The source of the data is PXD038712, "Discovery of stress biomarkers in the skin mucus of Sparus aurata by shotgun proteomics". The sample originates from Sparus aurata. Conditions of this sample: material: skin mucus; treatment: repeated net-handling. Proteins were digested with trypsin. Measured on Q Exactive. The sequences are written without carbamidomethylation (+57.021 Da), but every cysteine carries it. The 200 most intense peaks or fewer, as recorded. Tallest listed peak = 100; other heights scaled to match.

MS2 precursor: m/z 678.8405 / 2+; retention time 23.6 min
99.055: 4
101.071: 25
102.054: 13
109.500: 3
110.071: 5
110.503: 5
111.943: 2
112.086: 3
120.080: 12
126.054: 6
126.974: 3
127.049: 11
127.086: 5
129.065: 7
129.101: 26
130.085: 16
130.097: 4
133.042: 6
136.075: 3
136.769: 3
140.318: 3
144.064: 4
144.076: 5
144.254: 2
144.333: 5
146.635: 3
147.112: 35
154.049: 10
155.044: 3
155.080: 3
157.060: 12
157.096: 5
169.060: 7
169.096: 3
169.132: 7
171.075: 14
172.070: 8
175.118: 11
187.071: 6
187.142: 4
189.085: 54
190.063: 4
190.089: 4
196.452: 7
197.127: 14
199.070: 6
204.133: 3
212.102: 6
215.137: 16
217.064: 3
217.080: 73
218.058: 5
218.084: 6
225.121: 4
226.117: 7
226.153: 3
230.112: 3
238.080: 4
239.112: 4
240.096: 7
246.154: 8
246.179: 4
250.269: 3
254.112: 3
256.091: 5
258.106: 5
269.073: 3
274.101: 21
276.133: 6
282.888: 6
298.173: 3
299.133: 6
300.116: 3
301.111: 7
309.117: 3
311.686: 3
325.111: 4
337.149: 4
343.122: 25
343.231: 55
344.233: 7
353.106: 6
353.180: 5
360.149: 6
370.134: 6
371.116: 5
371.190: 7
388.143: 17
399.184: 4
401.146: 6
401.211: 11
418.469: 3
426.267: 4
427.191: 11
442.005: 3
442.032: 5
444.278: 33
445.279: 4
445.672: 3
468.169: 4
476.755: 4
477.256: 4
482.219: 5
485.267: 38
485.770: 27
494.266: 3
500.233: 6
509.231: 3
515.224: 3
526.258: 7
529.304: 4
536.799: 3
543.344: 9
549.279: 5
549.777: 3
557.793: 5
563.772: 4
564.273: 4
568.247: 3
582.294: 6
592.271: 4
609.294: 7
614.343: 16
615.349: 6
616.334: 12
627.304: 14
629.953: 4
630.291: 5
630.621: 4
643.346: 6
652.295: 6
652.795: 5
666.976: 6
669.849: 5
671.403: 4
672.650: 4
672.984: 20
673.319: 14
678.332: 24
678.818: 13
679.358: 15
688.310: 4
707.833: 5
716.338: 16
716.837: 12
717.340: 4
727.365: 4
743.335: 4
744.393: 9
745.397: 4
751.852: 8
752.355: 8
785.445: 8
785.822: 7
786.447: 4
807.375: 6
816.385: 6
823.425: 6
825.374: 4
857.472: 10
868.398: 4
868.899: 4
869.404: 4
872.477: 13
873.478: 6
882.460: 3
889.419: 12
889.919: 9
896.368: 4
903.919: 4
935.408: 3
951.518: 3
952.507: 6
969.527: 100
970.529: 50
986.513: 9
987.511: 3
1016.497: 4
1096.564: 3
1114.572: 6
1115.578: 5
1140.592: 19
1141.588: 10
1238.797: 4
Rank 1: SEGNPSNQVTPVK
Reliability: 99%
Runners-up: -
PTMs: none
Calculated monoisotopic mass: 1355.6681 Da
Bond coverage: 11 of 12
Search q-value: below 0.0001
Protein's organism: Sparus aurata
Neutral mass: 1355.666 Da
Order not fixed by the main ion series: S1-E2
What each peak is: {"101.071": "imm. Q", "102.054": "imm. E", "129.101": "y1-H2O", "130.085": "y1-NH3", "144.076": "internal GN-CO", "147.112": "y1", "169.060": "internal EG-H2O", "169.132": "internal PV-CO", "172.070": "internal GN", "187.071": "internal EG", "189.085": "a2", "190.089": "a2 13C", "197.127": "internal PV", "199.070": "b2-H2O", "212.102": "internal NP", "217.080": "b2", "218.084": "b2 13C", "246.179": "y2", "256.091": "b3-H2O", "274.101": "b3", "298.173": "internal VTP", "299.133": "internal NPS", "301.111": "internal EGN", "343.231": "y3", "344.233": "y3 13C", "360.149": "a4", "370.134": "b4-H2O", "371.116": "b4-NH3", "388.143": "b4", "426.267": "y4-H2O", "427.191": "internal PSNQ", "444.278": "y4", "445.279": "y4 13C", "468.169": "b5-NH3", "476.755": "y9-NH3++", "477.256": "y9-NH3++ 13C", "485.267": "y9++", "485.770": "y9++ 13C", "526.258": "internal PSNQV", "543.344": "y5", "627.304": "internal PSNQVT", "671.403": "y6", "785.445": "y7", "786.447": "y7 13C", "872.477": "y8", "873.478": "y8 13C", "896.368": "b9-NH3", "951.518": "y9-H2O", "952.507": "y9-NH3", "969.527": "y9", "970.529": "y9 13C", "1140.592": "y11", "1141.588": "y11 13C"}